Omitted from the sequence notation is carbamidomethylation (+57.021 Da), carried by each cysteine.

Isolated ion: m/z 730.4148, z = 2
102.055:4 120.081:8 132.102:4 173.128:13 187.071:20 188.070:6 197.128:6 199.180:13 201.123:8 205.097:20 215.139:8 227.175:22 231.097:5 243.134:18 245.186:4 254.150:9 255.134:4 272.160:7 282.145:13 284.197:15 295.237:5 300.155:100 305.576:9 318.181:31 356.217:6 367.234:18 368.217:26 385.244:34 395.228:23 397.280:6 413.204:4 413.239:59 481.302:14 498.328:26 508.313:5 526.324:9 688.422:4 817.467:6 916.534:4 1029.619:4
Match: SLTELVESIVEIK
Est. probability: 90%
Formula: C65H114N14O23
Monoisotopic mass: 1458.8181 Da
Precursor mass error: -2.1 ppm
Share of listed intensity explained: 8%
Bond coverage: 5 of 12
Species: Mus musculus
Marked peaks:
| m/z | ion |
|---|---|
| 102.055 | Imm-E |
| 173.128 | a(2) |
| 201.123 | b(2) |
| 413.204 | b(4)-H2O |
| 688.422 | y(6) |
| 817.467 | y(7) |
| 916.534 | y(8) |
| 1029.619 | y(9) |

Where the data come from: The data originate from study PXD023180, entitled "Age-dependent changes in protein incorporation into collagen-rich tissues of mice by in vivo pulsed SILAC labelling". Origin (species): Mus musculus. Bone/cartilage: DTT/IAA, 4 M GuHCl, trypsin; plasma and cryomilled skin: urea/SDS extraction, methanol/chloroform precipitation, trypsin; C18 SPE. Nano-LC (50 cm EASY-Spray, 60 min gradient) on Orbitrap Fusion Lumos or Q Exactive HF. Recorded for this sample: treatment: pulsed SILAC heavy lysine diet. Protease: trypsin. Fragmentation = HCD.